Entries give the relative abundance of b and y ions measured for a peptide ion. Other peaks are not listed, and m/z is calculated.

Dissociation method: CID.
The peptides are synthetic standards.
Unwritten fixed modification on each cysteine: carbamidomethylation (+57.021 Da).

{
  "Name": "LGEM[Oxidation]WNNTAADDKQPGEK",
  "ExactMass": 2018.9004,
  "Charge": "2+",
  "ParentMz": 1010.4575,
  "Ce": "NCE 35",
  "peak_list": [[333.177, 5.1, "y_3"], [430.230, 100.0, "y_4"], [447.191, 4.1, "b_4"], [558.288, 14.3, "y_5"], [580.283, 1.0, "y_11++"], [633.270, 4.1, "b_5"], [637.305, 3.1, "y_12++"], [686.383, 55.1, "y_6"], [694.326, 4.1, "y_13++"], [731.817, 3.1, "b_13++"], [747.313, 8.2, "b_6"], [787.366, 7.1, "y_14++"], [795.846, 2.0, "b_14++"], [801.410, 78.6, "y_7"], [844.373, 11.2, "b_15++"], [861.356, 30.6, "b_7"], [872.883, 2.0, "b_16++"], [916.437, 30.6, "y_8"], [925.405, 19.4, "y_16++"], [937.405, 11.2, "b_17++"], [953.915, 9.2, "y_17++"], [962.404, 6.1, "b_8"], [987.474, 53.1, "y_9"], [1033.441, 4.1, "b_9"], [1058.511, 35.7, "y_10"], [1104.478, 5.1, "b_10"], [1159.559, 26.5, "y_11"], [1219.505, 45.9, "b_11"], [1273.602, 29.6, "y_12"], [1334.532, 47.9, "b_12"], [1387.645, 34.7, "y_13"], [1462.627, 29.6, "b_13"], [1573.724, 27.5, "y_14"], [1590.685, 67.3, "b_14"], [1744.760, 4.1, "b_16"], [1873.802, 3.1, "b_17"]]
}

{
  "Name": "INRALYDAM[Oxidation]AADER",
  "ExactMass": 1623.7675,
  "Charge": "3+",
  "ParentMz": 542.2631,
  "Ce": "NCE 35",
  "peak_list": [[175.119, 5.3, "y_1"], [228.134, 3.5, "b_2"], [281.135, 1.8, "y_5++"], [304.162, 40.4, "y_2"], [354.653, 35.1, "y_6++"], [366.214, 3.5, "b_6++"], [384.235, 8.8, "b_3"], [390.171, 28.1, "y_7++"], [419.188, 38.6, "y_3"], [423.727, 29.8, "b_7++"], [447.685, 12.3, "y_8++"], [455.272, 19.3, "b_4"], [459.246, 33.3, "b_8++"], [490.226, 84.2, "y_4"], [529.216, 17.5, "y_9++"], [532.763, 56.2, "b_9++"], [561.263, 100.0, "y_5"], [568.357, 75.4, "b_5"], [585.758, 1.8, "y_10++"], [603.800, 31.6, "b_11++"], [621.277, 5.3, "y_11++"], [661.314, 42.1, "b_12++"], [699.328, 8.8, "y_12++"], [708.298, 40.4, "y_6"], [725.835, 3.5, "b_13++"], [731.420, 15.8, "b_6"], [756.349, 7.0, "y_13++"], [779.335, 12.3, "y_7"], [846.447, 22.8, "b_7"], [894.362, 8.8, "y_8"], [917.484, 19.3, "b_8"], [1057.426, 1.8, "y_9"], [1064.519, 1.8, "b_9"]]
}

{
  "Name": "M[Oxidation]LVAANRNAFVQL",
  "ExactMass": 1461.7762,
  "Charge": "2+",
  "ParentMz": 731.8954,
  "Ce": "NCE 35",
  "peak_list": [[260.160, 17.4, "y_2"], [261.127, 5.8, "b_2"], [359.229, 11.6, "y_3"], [360.195, 14.5, "b_3"], [431.232, 2.9, "b_4"], [479.250, 4.3, "b_9++"], [502.269, 4.3, "b_5"], [506.297, 11.6, "y_4"], [552.785, 36.2, "b_10++"], [577.334, 2.9, "y_5"], [601.836, 5.8, "y_11++"], [602.319, 53.6, "b_11++"], [616.312, 29.0, "b_6"], [658.378, 14.5, "y_12++"], [666.348, 82.6, "b_12++"], [691.377, 7.2, "y_6"], [772.413, 7.2, "b_7"], [847.478, 4.3, "y_7"], [886.456, 7.2, "b_8"], [957.493, 30.4, "b_9"], [961.521, 7.2, "y_8"], [1032.558, 10.1, "y_9"], [1103.596, 21.7, "y_10"], [1104.562, 55.1, "b_10"], [1202.664, 8.7, "y_11"], [1203.630, 100.0, "b_11"]]
}

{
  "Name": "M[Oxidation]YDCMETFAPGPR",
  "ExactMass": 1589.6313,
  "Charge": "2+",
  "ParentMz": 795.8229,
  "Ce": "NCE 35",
  "peak_list": [[272.172, 2.2, "y_2"], [311.106, 6.6, "b_2"], [329.193, 4.4, "y_3"], [373.203, 2.2, "y_7++"], [426.246, 100.0, "y_4"], [497.283, 58.3, "y_5"], [503.245, 2.2, "y_9++"], [583.260, 3.3, "y_10++"], [586.164, 6.6, "b_4"], [640.774, 5.5, "y_11++"], [644.352, 23.1, "y_6"], [717.204, 8.8, "b_5"], [722.305, 8.8, "y_12++"], [745.399, 31.9, "y_7"], [846.247, 14.3, "b_6"], [874.442, 19.8, "y_8"], [947.294, 9.9, "b_7"], [1005.482, 11.0, "y_9"], [1094.363, 19.8, "b_8"], [1165.400, 63.7, "b_9"], [1262.453, 5.5, "b_10"], [1280.540, 14.3, "y_11"], [1416.527, 1.1, "b_12"], [1443.603, 2.2, "y_12"]]
}